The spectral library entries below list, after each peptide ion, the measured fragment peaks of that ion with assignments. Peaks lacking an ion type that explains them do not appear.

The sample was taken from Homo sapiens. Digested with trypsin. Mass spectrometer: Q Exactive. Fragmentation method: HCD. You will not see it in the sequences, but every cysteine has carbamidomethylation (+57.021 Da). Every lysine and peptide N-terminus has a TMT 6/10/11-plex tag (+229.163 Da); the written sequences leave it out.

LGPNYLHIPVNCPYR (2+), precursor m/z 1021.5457
110.072 21 H immonium
175.120 17 y(1)+
212.104 3 internal-PN
230.171 97 whole tag
311.174 7 internal-PVN
315.261 28 a(1)+
343.256 40 b(1)+
400.277 27 b(2)+
418.210 15 y(3)-NH3+
435.238 10 y(3)+
471.205 6 internal-PVNC
512.795 13 b(7)++
578.241 3 y(4)-NH3+
595.268 9 y(4)+
611.376 18 b(4)+
692.285 8 y(5)-NH3+
709.313 3 y(5)+
746.444 26 a(5)+
774.438 30 b(5)+
859.524 13 a(6)+
887.524 37 b(6)+
905.433 100 y(7)+
996.583 13 a(7)+
1013.046 11 parent-NH3++
1018.514 26 y(8)+
1024.581 58 b(7)+
1109.673 11 a(8)+
1137.672 25 b(8)+
1155.578 38 y(9)+
1268.656 18 y(10)+
1431.718 9 y(11)+
1642.825 11 y(13)+
1699.845 32 y(14)+
Assignment confidence: high